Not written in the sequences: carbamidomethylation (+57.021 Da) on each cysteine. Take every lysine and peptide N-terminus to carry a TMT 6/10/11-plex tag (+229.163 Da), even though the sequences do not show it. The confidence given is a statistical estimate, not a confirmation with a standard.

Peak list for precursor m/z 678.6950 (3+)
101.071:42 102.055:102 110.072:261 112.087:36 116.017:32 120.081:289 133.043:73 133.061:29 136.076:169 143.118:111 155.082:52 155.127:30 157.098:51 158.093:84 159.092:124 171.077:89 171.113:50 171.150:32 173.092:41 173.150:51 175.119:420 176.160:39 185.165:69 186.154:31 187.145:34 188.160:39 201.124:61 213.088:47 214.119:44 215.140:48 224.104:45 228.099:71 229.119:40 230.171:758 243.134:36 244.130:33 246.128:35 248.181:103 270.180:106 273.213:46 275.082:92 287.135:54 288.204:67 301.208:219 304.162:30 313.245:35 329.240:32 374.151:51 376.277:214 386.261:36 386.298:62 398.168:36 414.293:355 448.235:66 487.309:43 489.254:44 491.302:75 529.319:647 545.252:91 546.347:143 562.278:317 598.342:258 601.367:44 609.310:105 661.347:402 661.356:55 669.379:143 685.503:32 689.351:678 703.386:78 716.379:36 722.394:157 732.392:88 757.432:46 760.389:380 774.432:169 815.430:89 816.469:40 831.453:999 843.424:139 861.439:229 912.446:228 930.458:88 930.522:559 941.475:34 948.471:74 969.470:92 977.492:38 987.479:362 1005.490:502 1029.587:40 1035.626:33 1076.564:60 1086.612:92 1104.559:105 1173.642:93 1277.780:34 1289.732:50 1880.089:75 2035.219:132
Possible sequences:
1) AIN[Deamidated]CATSGVVGLVNCLR 0.99
Calculated monoisotopic mass: 2033.0601 Da
Share of listed intensity explained: 68%
Backbone bonds with an ion: 16 of 16
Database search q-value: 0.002
Source protein: Fatty acid synthase (FASN, P49327)
Position in protein: 1445-1461
Organism: Homo sapiens
Precursor neutral mass: 2033.063 Da
Order not fixed by the main ion series: none
Fragment assignments: 112.087: R-NH3 immonium, 133.043: C(cam) immonium, 143.118: internal GL-CO, 155.082: internal AT-H2O, 157.098: internal GV, 158.093: y_1-NH3, 171.113: internal GL, 173.092: internal AT, 175.119: y_1, 201.124: internal IN[Deamidated]-CO, 214.119: internal VN, 229.119: internal IN[Deamidated], 230.171: cleaved tag, 244.130: internal SGV, 270.180: internal VGL, 273.213: a_1, 275.082: internal NC, 288.204: y_2, 301.208: b_1, 374.151: internal VNC, 386.298: a_2, 414.293: b_2, 448.235: y_3, 529.319: b_3, 545.252: y_4-NH3, 562.278: y_4, 661.347: y_5, 661.356: a_4, 689.351: b_4, 732.392: a_5, 760.389: b_5, 774.432: y_6, 831.453: y_7, 843.424: b_6-H2O, 861.439: b_6, 930.458: b_7-H2O, 930.522: y_8, 948.471: b_7, 977.492: a_8, 987.479: b_8-H2O, 1005.490: b_8, 1029.587: y_9, 1076.564: a_9, 1086.612: y_10, 1104.559: b_9, 1173.642: y_11

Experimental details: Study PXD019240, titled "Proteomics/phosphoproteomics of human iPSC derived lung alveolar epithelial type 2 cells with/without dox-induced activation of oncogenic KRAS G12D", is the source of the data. Sample source (organism): Homo sapiens. Experimental condition: strain: iPSC line with NKX2-1 GFP and SFTPC tdTomato reporters; material: iPSC-derived alveolar epithelial type 2 cells; genotype: doxycycline-inducible KRAS G12D in AAVS1; extract: whole proteome; tmt mix: doxycycline vs vehicle. Digestion of the proteins employed trypsin. MS/MS acquired on Q Exactive HF-X. Processing: isotope clusters collapsed and converted to charge 1; other peaks left as measured.